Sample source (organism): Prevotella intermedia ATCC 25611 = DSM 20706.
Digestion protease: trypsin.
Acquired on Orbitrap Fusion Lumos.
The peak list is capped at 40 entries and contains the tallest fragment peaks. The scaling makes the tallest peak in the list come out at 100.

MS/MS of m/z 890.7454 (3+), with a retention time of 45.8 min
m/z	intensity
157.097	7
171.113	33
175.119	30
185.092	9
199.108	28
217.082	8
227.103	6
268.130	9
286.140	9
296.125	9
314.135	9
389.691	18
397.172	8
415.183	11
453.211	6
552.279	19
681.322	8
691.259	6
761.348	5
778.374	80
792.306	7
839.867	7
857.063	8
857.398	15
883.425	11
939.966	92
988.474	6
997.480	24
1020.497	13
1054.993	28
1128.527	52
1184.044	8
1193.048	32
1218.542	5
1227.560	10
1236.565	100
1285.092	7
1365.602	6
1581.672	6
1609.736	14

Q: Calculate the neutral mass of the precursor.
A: A neutral mass of 2669.214 Da follows from (m/z − 1.00728) × 3.

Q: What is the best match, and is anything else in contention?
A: TPSEFDDIRPFESEELPEVYDR
Estimated probability: 99%
Lower-ranked matches: -

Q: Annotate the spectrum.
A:
175.119	y1
453.211	y3
552.279	y4
681.322	y5
778.374	y6
389.691	y6++
1020.497	y8
1236.565	y10
1609.736	y13
883.425	y14++
939.966	y15++
997.480	y16++
1054.993	y17++
1128.527	y18++
1193.048	y19++
1285.092	y21++
857.063	y21+++
199.108	b2
286.140	b3
415.183	b4
792.306	b7
761.348	b13++
988.474	y16-H2O++
1184.044	y19-H2O++
1227.560	y20-H2O++
268.130	b3-H2O
397.172	b4-H2O
171.113	a2
157.097	int PS-CO
185.092	int PS
217.082	int SE
227.103	int PE
296.125	int PSE-H2O
314.135	int PSE
691.259	int PSEFDD
857.398	y21+++ 13C